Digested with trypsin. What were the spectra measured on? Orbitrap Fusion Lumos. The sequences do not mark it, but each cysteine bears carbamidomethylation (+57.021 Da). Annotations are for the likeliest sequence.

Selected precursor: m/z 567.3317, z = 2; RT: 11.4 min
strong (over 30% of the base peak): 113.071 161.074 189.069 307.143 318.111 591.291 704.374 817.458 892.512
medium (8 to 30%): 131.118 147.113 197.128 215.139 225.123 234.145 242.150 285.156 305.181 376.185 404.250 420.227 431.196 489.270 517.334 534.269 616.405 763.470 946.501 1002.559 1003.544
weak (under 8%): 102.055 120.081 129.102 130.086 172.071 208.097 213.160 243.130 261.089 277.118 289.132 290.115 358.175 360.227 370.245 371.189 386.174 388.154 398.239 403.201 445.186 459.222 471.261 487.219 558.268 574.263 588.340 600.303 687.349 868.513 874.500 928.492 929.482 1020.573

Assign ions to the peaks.
mz,ion
892.512,y8
242.150,b2
305.181,y3
763.470,y7
517.334,y5
1002.559,y9-H2O
404.250,y4
376.185,internal EFV
225.123,b2-NH3
1003.544,y9-NH3
147.113,y1
616.405,y6
489.270,internal EFVL
234.145,y2
371.189,b3
600.303,b5-NH3
102.055,immonium E
129.102,y1-H2O
120.081,immonium F
874.500,y8-H2O
130.086,y1-NH3
358.175,internal EFV-H2O
1020.573,y9
360.227,internal FVL

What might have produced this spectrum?
LQEFVLVASK
Chance of being right: 99%

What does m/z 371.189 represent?
Peak m/z 371.189 -> b3: the first 3 residues (LQE), charge 1+.

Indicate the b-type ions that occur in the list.
b2 and b3.